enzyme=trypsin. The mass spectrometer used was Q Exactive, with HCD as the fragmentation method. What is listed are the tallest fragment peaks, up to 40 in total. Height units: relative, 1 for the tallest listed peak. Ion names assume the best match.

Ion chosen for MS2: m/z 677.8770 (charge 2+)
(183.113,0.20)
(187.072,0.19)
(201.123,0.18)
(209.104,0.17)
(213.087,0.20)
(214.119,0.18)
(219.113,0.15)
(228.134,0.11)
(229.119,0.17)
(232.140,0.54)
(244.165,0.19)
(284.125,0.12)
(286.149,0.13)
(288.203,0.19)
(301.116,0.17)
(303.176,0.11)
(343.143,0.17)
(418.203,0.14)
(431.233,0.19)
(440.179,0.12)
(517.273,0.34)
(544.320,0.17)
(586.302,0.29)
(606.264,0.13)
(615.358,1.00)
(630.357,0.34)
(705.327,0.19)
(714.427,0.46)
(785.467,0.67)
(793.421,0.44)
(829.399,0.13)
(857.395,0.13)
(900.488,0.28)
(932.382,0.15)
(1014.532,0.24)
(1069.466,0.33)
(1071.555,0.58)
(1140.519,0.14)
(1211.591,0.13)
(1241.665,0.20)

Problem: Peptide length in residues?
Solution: It has 13 residues.

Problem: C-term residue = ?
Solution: Arginine, symbol R.

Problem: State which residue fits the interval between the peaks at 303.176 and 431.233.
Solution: The spacing of 128.057 matches glutamine (Q), whose residue mass is 128.059.

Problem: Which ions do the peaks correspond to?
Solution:
y2	303.18
y3	431.23
y4	544.32
y5	615.36
y6	714.43
y7	785.47
y8	900.49
y9	1014.53
y10	1071.56
y12	1241.67
y2-NH3	286.15
b9-H2O	793.42
int. DA	187.07
int. GLG	228.13
int. NDA	301.12

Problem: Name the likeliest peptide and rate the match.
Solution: IGLGNDAVALQQR, almost certain